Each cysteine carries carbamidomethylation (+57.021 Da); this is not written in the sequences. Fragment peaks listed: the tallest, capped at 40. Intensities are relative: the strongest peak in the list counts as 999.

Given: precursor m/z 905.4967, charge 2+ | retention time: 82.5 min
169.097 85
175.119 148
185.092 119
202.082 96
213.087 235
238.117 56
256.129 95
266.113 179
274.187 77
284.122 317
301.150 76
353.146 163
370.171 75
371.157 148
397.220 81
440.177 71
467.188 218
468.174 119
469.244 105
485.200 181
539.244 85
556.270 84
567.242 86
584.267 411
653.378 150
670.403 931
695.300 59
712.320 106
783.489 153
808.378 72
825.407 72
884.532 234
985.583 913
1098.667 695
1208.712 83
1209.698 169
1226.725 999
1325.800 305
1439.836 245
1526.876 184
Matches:
1. DPASNVQITTIPWIVR (0.99)
Modified residues: none | Error: +0.2 ppm | Backbone bonds with an ion: 12 of 15 | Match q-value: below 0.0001 | Protein's organism: Dreissena polymorpha | Observed mass: 1808.979 Da | Order taken from the database: D1-P2, P12-I14
Peak labels: 1226.73 (y10) | 670.40 (y5) | 985.58 (y8) | 1098.67 (y9) | 584.27 (b6) | 284.12 (b3) | 1325.80 (y11) | 1439.84 (y12) | 213.09 (b2) | 884.53 (y7) | 467.19 (b5-H2O) | 1526.88 (y13) | 485.20 (b5) | 266.11 (b3-H2O) | 1209.70 (y10-NH3) | 353.15 (b4-H2O) | 783.49 (y6) | 653.38 (y5-NH3) | 175.12 (y1) | 371.16 (b4) | 185.09 (a2) | 468.17 (b5-NH3) | 712.32 (b7) | 202.08 (internal SN) | 256.13 (a3) | 567.24 (b6-NH3) | 169.10 (internal PA) | 556.27 (a6) | 1208.71 (y10-H2O) | 397.22 (internal IPW) | 274.19 (y2) | 301.15 (internal SNV) | 370.17 (internal PASN) | 825.41 (b8) | 808.38 (b8-NH3) | 695.30 (b7-NH3)

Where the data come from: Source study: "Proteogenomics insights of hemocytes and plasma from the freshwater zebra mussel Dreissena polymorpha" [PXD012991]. The sample was sourced from Dreissena polymorpha. Digested with trypsin. Recorded on Q Exactive.